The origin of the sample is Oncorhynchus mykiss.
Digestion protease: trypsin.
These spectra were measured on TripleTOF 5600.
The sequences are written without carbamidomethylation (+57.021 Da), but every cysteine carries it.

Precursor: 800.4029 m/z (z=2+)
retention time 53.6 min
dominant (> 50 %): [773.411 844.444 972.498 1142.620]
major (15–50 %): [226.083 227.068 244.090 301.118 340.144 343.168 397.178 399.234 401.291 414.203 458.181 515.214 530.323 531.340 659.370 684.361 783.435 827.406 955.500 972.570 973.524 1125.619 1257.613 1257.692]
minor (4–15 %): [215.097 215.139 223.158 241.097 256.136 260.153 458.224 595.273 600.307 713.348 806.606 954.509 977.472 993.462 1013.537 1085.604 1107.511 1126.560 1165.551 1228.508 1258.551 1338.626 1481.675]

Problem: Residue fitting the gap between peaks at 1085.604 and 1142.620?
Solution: The gap comes to 57.016. The residue that fits is glycine (G), residue mass 57.021.

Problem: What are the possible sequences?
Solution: DVQDGIQANELELR
Confidence: secure, 99%

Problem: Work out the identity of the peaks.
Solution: 1142.620 (y10), 972.498 (y8), 844.444 (y7), 773.411 (y6), 1257.613 (y11), 955.500 (y8-NH3), 244.090 (int. QD), 515.214 (b5), 399.234 (y3-H2O), 684.361 (y12-H2O++), 458.181 (b4), 530.323 (y4), 659.370 (y5), 827.406 (y7-NH3), 954.509 (y8-H2O), 1085.604 (y9), 1165.551 (b11-H2O)

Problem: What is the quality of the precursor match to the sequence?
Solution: theoretical_mz=800.4023; error=+0.8 ppm.

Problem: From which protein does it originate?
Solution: Plectin b (A0A8C7UZJ9), residues 1143 to 1156 (shared; other genes: 12).